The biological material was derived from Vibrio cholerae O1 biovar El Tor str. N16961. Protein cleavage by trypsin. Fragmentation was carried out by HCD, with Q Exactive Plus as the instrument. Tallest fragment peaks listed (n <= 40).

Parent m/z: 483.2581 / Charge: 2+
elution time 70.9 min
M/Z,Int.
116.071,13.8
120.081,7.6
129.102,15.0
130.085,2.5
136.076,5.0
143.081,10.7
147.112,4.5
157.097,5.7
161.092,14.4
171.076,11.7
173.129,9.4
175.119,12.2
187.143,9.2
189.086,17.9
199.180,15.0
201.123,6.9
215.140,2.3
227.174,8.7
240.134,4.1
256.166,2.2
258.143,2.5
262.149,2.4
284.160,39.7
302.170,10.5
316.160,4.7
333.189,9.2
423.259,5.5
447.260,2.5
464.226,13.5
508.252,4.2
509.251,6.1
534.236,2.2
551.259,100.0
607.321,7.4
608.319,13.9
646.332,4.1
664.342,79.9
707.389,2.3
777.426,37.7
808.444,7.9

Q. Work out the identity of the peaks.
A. 175.119: y1 +R; 262.149: y2 +S; 333.189: y3 +A; 464.226: y4 +M; 551.259: y5 +S; 664.342: y6 +L; 777.426: y7 +L; 189.086: b2 +ST; 302.170: b3 +L; 316.160: y3-17; 534.236: y5-17; 646.332: y6-18; 171.076: b2-18; 284.160: b3-18; 161.092: a2; 173.129: int. LS-28; 187.143: int. TL-28; 199.180: int. LL-28; 201.123: int. LS; 215.140: int. TL; 227.174: int. LL

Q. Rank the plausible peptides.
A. STLLSMASR
Reliability: 0.99

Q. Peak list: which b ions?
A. b2 and b3.

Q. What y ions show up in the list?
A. y1, y2, y3, y4, y5, y6 and y7.

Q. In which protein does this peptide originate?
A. Iron(III) ABC transporter, ATP-binding protein (VC_A0230, Q9KMT9), residues 41 to 49.

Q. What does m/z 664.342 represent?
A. m/z 664.342 is identified as y6, representing the last 6 residues (LSMASR), charge 1+.